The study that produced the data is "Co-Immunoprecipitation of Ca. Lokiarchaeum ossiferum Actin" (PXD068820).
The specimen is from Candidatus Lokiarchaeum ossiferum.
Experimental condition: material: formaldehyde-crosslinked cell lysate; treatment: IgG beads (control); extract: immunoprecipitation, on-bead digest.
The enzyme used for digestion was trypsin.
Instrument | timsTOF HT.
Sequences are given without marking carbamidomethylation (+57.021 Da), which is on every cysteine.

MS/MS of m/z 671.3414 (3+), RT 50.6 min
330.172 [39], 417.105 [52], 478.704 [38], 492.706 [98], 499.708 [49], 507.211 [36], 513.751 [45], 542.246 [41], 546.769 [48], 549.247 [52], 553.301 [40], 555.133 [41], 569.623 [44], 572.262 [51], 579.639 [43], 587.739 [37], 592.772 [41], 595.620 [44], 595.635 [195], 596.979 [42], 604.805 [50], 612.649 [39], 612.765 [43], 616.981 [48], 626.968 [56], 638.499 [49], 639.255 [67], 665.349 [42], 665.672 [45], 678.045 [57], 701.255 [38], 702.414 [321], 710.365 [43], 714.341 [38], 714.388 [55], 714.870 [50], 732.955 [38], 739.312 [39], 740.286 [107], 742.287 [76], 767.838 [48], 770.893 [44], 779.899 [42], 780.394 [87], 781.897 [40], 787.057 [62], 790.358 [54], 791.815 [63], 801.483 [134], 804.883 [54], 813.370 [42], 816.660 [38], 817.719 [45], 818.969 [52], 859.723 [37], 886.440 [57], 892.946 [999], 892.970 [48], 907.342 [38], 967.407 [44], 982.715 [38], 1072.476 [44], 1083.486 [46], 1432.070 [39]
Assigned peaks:
* 702.414 = y7
* 801.483 = y8 +V
* 779.899 = y14²⁺
* 892.946 = y16²⁺ +PE
* 595.635 = y16³⁺
* 967.407 = b8
* 770.893 = y14-H2O²⁺
* 790.358 = b14-NH3²⁺
* 665.672 = p-NH3³⁺
* 740.286 = int. PEMHMN
Top hit: NIPEMHMNPFVSAQGIVK (strong, 90%)
PTMs: none; Calculated mass: 2011.0019 Da; Precursor mass error: +0.2 ppm; Share of listed intensity explained: 43%; Backbone bonds with an ion: 5 of 17; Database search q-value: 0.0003; Organism: Candidatus Lokiarchaeum; Residues the ladder does not order: N1-I2, P3-E4, M5-N8, P9-F10, S12-K18